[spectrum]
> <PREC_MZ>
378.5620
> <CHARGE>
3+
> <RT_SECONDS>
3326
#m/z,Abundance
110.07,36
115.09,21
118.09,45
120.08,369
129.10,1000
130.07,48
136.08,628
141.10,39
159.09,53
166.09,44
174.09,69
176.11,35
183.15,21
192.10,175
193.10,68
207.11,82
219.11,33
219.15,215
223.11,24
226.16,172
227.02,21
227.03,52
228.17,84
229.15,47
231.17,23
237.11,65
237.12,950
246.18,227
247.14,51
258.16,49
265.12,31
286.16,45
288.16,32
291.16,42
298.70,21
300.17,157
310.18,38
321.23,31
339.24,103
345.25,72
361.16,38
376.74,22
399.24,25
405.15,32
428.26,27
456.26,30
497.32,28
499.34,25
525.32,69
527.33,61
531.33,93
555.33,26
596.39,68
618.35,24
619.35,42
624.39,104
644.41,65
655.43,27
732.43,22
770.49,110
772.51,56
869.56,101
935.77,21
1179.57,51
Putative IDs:
#1 TYPKIWVKV	very high, 99%
Modified residues: none
Molecular formula: C57H88N12O12
Calculated monoisotopic mass: 1132.6645 Da
Explained intensity: 44%
Backbone bonds with an ion: 7 of 8
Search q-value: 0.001
Species: Homo sapiens
Precursor neutral mass: 1132.664 Da
Residues whose order the peaks leave open: T1-Y2
Peak assignments: y1 118.09, imm Y 136.08, imm W 159.09, y2-H2O 228.17, y2-NH3 229.15, a2 237.12, y2 246.18, b2 265.12, int. PKI 339.24, y3 345.25, int. IWV 399.24, int. KIW 428.26, int. PKIW 525.32, int. KIWV 527.33, y4 531.33, int. PKIWV 624.39, y5 644.41, y6 772.51, y7 869.56

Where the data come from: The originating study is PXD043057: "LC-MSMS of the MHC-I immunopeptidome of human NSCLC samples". The sample was taken from Homo sapiens. Sample details: material: lung tumor tissue; clinical group: non-small cell lung carcinoma; extract: MHC class I immunoprecipitation (W6/32), eluted peptides. No protease was used to prepare these peptides. The experiment used orbitrap as its mass spectrometer.